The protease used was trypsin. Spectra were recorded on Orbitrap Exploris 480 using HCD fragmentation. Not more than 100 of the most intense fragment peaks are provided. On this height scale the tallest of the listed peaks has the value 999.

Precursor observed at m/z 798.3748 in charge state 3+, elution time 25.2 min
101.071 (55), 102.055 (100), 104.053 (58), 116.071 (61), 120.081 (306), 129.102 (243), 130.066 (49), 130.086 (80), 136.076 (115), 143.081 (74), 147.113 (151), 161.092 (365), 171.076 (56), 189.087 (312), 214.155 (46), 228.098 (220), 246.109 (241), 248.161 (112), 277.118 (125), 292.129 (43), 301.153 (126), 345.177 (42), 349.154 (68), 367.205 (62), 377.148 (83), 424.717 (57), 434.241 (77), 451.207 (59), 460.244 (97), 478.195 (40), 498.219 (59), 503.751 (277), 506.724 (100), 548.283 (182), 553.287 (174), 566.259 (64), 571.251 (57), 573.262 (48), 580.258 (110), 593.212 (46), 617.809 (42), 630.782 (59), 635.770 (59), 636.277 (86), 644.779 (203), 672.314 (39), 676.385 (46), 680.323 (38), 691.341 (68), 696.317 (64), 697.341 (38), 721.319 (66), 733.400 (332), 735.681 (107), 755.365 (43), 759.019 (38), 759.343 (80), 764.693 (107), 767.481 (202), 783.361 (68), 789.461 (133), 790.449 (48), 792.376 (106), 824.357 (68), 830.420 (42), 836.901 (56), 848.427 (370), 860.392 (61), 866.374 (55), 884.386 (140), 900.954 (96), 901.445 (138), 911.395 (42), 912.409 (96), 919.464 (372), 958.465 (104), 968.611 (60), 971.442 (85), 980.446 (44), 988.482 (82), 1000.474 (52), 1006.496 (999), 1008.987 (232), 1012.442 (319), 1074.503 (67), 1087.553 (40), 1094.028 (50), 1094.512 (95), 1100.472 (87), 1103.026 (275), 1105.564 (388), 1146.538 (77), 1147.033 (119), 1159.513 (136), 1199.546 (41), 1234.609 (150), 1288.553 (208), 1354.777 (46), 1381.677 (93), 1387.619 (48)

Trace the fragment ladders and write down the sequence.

For the precursor at m/z 798.3748 in charge state 3+, the neutral mass is 2392.103 Da.

y ladder, read from the C-terminal end, beginning with water plus a proton (19.018):
y1 147.113: +128.095 = K
y2 248.161: +101.048 = T
y3 434.241: +186.080 = W
y4 548.283: +114.042 = N
y5 676.385: +128.102 = K
y6 733.400: +57.015 = G
y7 848.427: +115.027 = D
y8 919.464: +71.037 = A
y9 1006.496: +87.032 = S
y10 1105.564: +99.068 = V
y11 1234.609: +129.045 = E
y12 1381.677: +147.068 = F
From: last y ion; to: whole peptide (MH+); difference: 1011.43 = an open gap

For the b series, read from the N-terminus and start from a proton (1.007):
b2 189.087: +188.080 = a gap that fits G + M, or S + T (order open)
b3 246.109: +57.022 = G
b4 377.148: +131.039 = M
b5 478.195: +101.047 = T
b7 721.319: +243.124 = a gap that fits D + K, or R + S (order open)
b8 884.386: +163.067 = Y
b9 1012.442: +128.056 = Q
b10 1159.513: +147.071 = F
b11 1288.553: +129.040 = E
b12 1387.619: +99.066 = V

Putting the steps together: [gap 188.080]GMT[gap 243.124]YQFEVSADGKNWTK. This is not a full sequence.

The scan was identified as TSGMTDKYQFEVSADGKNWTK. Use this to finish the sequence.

188.080: TS, 188.080 by calculation
243.124: DK, 243.122 by calculation
Its calculated mass is 2392.101 Da, and the precursor gives 2392.103.

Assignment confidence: secure, 99%
Peaks accounted for: imm(Q) = 101.07, imm(E) = 102.06, imm(M) = 104.05, y2-NH3++ = 116.07, imm(F) = 120.08, y1-H2O = 129.10, y1-NH3 = 130.09, imm(Y) = 136.08, y1 = 147.11, a2 = 161.09, b2-H2O = 171.08, b2 = 189.09, b3-H2O = 228.10, b3 = 246.11, y2 = 248.16, int(FE) = 277.12, int(YQ) = 292.13, int(DGK) = 301.15, int(TDK) = 345.18, a4 = 349.15, y6++ = 367.21, b4 = 377.15, y7++ = 424.72, y3 = 434.24, b5 = 478.20, y9++ = 503.75, b9++ = 506.72, y4 = 548.28, y10++ = 553.29, b10-H2O++ = 571.25, b10++ = 580.26, y11++ = 617.81, b11-H2O++ = 635.77, b11++ = 644.78, y5 = 676.39, y12++ = 691.34, b7 = 721.32, y6 = 733.40, y19+++ = 735.68, y13++ = 755.37, y20+++ = 764.69, p-H2O+++ = 792.38, y7-H2O = 830.42, y14++ = 836.90, y7 = 848.43, b8-H2O = 866.37, b8 = 884.39, y15++ = 900.95, y8-H2O = 901.45, y8 = 919.46, y16++ = 958.47, b18-H2O++ = 971.44, b18++ = 980.45, y9-H2O = 988.48, y17-NH3++ = 1000.47, y9 = 1006.50, y17++ = 1008.99, b9 = 1012.44, y18++ = 1074.50, y10-H2O = 1087.55, y19-NH3++ = 1094.51, y19++ = 1103.03, y10 = 1105.56, y20++ = 1146.54, y20++ M+1 = 1147.03, b10 = 1159.51, y11 = 1234.61, b11 = 1288.55, y12 = 1381.68, b12 = 1387.62